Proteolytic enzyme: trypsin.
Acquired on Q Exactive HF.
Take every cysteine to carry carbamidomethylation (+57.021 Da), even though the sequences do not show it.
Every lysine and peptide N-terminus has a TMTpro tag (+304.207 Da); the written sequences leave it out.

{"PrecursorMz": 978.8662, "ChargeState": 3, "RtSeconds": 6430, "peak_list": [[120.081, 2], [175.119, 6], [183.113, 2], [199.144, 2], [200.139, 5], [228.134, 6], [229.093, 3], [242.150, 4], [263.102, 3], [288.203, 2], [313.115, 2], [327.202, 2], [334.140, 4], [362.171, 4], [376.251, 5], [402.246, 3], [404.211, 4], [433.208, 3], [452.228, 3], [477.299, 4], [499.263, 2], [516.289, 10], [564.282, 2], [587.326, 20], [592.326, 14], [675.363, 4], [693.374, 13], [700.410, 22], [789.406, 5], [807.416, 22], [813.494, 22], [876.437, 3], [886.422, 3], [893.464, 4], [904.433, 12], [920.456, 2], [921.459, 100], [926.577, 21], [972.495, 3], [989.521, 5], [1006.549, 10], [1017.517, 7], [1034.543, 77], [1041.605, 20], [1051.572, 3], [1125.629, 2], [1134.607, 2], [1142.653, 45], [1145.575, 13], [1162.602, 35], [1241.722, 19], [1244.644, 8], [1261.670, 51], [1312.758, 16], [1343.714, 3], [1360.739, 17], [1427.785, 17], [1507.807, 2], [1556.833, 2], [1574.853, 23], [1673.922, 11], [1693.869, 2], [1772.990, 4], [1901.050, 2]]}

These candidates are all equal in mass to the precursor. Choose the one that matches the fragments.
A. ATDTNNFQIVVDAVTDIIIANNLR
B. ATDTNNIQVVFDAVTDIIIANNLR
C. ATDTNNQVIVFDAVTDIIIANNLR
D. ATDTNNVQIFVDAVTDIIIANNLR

Answer: B
Matched b and y ion counts: 21 for A, 29 for B, 25 for C and 23 for D.

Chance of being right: 0.99
Fragment assignments: y1 (175.119); y2 (288.203); y3 (402.246); y4 (516.289); y5 (587.326); y6 (700.410); y7 (813.494); y8 (926.577); y9 (1041.605); y10 (1142.653); y11 (1241.722); y12 (1312.758); y13 (1427.785); y14 (1574.853); y15 (1673.922); y16 (1772.990); y17 (1901.050); b1 (376.251); b2 (477.299); b3 (592.326); b4 (693.374); b5 (807.416); b6 (921.459); b7 (1034.543); b8 (1162.602); b9 (1261.670); b10 (1360.739); b11 (1507.807); b13 (1693.869); y4-NH3 (499.263); y10-NH3 (1125.629); y14-H2O (1556.833); b4-H2O (675.363); b5-H2O (789.406); b6-NH3 (904.433); b7-NH3 (1017.517); b8-NH3 (1145.575); b9-NH3 (1244.644); b10-NH3 (1343.714); a6 (893.464); a7 (1006.549); a8 (1134.607); int VV (199.144); int NI-CO (200.139); int NI (228.134); int NN (229.093); int IQ (242.150); int FD (263.102); int QVV (327.202); int FDA (334.140); int VFD (362.171); int VFDA (433.208); Imm-F (120.081)